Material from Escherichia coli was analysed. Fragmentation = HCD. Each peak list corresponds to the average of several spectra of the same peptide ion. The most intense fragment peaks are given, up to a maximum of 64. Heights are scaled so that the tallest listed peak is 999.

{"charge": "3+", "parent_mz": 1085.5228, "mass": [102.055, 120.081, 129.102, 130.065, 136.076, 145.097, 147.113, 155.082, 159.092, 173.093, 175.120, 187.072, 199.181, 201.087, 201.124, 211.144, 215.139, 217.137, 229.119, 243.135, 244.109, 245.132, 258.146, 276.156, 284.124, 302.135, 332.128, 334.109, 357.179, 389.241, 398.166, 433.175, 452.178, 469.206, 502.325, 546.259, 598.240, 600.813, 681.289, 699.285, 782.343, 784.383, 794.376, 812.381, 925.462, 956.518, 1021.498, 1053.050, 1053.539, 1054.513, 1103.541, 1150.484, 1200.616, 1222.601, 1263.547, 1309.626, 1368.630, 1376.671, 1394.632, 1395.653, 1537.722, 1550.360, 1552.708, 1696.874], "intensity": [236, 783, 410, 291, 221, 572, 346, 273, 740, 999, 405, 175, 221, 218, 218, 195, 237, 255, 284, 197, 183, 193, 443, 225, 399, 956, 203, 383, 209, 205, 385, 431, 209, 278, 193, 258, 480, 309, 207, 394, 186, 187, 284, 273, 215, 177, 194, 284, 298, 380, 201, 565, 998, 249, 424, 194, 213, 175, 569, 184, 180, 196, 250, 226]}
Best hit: TAEMLLGEQENVGWIDFVPGENAETLIEK, carrying a sodium ion in place of a proton (+21.982 Da) at an undetermined site (0.90)
Organism: Escherichia coli
Marked peaks: 102.055 [E immonium], 120.081 [F immonium], 129.102 [y1-18], 130.065 [y2-17^2+], 145.097 [a2], 147.113 [y1], 155.082 [b2-18], 159.092 [W immonium], 173.093 [b2], 187.072 [int(GE)], 201.087 [int(AE)], 201.124 [int(ID-28)], 215.139 [int(TL)], 217.137 [int(ML-28)], 229.119 [int(ID)], 243.135 [int(IE)], 244.109 [int(GW)], 245.132 [int(ML)], 258.146 [y2-18], 276.156 [y2], 284.124 [b3-18], 302.135 [b3], 332.128 [int(AEM)], 389.241 [y3], 398.166 [int(PGEN)], 433.175 [b4], 469.206 [int(PGENA)], 502.325 [y4], 546.259 [b5], 598.240 [int(PGENAE)], 600.813 [y11^2+], 1200.616 [y11], 1394.632 [b13], 1395.653 [b13 isotope]